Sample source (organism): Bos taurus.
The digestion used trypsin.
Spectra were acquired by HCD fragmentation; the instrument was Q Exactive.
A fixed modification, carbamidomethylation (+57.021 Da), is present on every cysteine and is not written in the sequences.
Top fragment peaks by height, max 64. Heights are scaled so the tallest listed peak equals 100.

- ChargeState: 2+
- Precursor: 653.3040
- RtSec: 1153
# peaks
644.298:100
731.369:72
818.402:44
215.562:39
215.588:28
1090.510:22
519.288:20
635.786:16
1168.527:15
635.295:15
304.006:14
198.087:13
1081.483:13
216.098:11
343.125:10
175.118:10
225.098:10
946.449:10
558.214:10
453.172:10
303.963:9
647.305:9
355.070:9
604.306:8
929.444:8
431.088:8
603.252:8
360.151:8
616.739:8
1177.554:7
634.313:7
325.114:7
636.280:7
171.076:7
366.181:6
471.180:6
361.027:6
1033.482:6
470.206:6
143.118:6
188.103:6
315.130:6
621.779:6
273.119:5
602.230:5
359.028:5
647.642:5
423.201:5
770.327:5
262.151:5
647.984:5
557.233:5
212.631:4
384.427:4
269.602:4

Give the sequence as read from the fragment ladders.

The precursor is at m/z 653.3040, its charge is 2+, and its neutral mass is 1304.593 Da.

y series from the C-terminal end, starting value H2O + H+ (19.018):
y1 175.118: +156.100 = R
y2 262.151: +87.033 = S
y? 519.288: +257.137 = a gap (could be E + K, or R + T, in either order)
y? 634.313: +115.025 = D
y? 731.369: +97.056 = P
y? 818.402: +87.033 = S
y? 946.449: +128.047 = Q
y? 1033.482: +87.033 = S
y? 1090.510: +57.028 = G
y? 1177.554: +87.044 = S
From the final y ion to the full peptide (MH+): 128.05 = Q

b ions read from the N-terminal end; the starting point is a proton (1.007):
b2 216.098: +215.091 = a gap (could be N + T, or Q + S, in either order)
b3 273.119: +57.021 = G
b4 360.151: +87.032 = S

From these steps alone: QSGSQSPD[257.137]SR.

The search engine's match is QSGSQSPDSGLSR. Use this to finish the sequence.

257.137: SGL, 257.138 by calculation
Its calculated mass is 1304.596 Da, and the precursor gives 1304.593.

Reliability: 0.99
Fragment assignments:
y1	175.118
a2	188.103
b2-18	198.087
b2	216.098
y2	262.151
b3	273.119
b4-17	343.125
b4	360.151
y7^2	366.181
b5-18	470.206
b5-17	471.180
y5	519.288
b6-18	557.233
b6-17	558.214
y6	634.313
parent-18^2	644.298
y7	731.369
y8	818.402
y9-17	929.444
y9	946.449
y10	1033.482
y11	1090.510
y12	1177.554